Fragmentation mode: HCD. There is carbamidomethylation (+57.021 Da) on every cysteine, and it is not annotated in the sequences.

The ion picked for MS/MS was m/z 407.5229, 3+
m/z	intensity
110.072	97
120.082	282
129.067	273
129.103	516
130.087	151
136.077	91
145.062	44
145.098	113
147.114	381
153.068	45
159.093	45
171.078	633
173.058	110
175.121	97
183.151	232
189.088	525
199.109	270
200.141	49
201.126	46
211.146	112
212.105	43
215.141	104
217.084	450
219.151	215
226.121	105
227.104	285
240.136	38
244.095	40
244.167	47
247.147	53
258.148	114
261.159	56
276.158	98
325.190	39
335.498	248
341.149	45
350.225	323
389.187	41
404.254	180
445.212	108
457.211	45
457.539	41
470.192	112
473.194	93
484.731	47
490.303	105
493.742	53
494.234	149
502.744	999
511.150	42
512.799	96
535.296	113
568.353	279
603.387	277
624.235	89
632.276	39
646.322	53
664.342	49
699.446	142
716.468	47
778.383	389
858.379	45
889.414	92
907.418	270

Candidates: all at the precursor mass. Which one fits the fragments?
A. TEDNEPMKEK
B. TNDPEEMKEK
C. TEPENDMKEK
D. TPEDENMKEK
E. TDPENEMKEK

E
Match counts for b and y ions: 5 for A, 6 for B, 5 for C, 7 for D and 9 for E.

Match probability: 0.99
Identified fragments: y8(2+) 502.744; a2 189.088; y1-18 129.103; b2 217.084; y6 778.383; y1 147.114; PE internal 227.104; y7 907.418; PE-28 internal 199.109; y8(3+) 335.498; y3 404.254; y1-17 130.087; y8-17(2+) 494.234; y2-18 258.148; y4 535.296; PENE internal 470.192; y7-18(2+) 445.212; y2 276.158; y7-18 889.414; y5-18 646.322; y8-18(2+) 493.742; y5 664.342; PEN internal 341.149; EMK internal 389.187; EN internal 244.095